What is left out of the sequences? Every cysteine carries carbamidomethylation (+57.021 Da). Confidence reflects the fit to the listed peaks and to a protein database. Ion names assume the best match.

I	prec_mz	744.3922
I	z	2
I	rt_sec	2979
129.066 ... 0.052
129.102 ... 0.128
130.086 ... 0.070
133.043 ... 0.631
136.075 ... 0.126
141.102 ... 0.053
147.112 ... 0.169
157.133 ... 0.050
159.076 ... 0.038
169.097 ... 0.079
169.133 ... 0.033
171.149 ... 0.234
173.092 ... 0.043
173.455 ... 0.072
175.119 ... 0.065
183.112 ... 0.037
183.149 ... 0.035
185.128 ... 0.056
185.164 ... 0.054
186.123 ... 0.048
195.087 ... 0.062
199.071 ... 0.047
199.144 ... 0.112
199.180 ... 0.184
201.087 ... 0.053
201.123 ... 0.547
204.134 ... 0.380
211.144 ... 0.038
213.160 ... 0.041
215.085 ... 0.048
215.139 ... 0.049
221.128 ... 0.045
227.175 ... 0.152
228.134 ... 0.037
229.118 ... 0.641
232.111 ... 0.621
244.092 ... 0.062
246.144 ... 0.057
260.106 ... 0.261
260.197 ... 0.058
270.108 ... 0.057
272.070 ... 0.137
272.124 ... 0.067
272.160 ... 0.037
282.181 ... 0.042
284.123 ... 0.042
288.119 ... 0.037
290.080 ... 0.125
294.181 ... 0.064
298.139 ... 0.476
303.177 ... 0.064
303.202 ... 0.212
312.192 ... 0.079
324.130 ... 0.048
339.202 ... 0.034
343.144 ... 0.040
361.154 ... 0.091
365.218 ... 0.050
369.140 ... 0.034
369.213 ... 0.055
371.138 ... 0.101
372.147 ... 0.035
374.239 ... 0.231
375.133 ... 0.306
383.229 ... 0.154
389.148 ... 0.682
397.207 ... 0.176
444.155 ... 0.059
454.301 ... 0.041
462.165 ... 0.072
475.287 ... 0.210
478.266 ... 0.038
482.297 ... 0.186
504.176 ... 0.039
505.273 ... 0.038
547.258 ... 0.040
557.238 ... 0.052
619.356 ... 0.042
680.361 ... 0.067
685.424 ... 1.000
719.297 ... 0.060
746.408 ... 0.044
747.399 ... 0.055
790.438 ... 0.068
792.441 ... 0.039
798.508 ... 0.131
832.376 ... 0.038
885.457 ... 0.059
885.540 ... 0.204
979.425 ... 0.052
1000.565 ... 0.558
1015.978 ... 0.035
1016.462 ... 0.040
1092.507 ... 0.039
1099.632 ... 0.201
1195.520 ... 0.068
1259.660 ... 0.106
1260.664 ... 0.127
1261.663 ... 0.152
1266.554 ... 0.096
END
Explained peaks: 147.112: y1, 204.134: y2, 303.202: y3, 374.239: y4, 475.287: y5, 685.424: y7, 798.508: y8, 885.540: y9, 1000.565: y10, 1099.632: y11, 1259.660: y12, 229.118: b2, 389.148: b3, 129.102: y1-H2O, 130.086: y1-NH3, 186.123: y2-H2O, 371.138: b3-H2O, 201.123: a2, 361.154: a3, 173.092: int TA, 183.149: int LP-CO, 211.144: int LP, 215.139: int LT, 228.134: int AVG, 232.111: int CV-CO, 260.106: int CV, 272.070: int EC-H2O, 272.160: int TAV, 290.080: int EC, 294.181: int PLT-H2O, 312.192: int PLT, 375.133: int CVD, 383.229: int PLTA, 462.165: int CVDS, 482.297: int PLTAV, 504.176: int ECVD, 133.043: Imm-C(cam), 1260.664: y12 iso1, 1261.663: y12 iso2
Hits:
1. VECVDSLPLTAVGK, probability 99%
Modified residues: only the fixed ones
Chemical formula: C64H110N16O22S
Calculated mass: 1486.7701 Da
Precursor error: -0.2 ppm
Neutral mass: 1486.770 Da
Residues whose order the peaks leave open: V1-E2, P8-L9

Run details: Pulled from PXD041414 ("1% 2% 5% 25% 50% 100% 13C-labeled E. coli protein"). Origin (species): Escherichia coli. Recorded for this sample: material: cells; medium: M9 minimal medium with glucose; extract: TCA-acetone protein extract, FASP tryptic digest; treatment: 13C-glucose labelling; dose: 5% 13C atom abundance. The enzyme used for digestion was trypsin. Instrument: Orbitrap Fusion (fragmentation by HCD).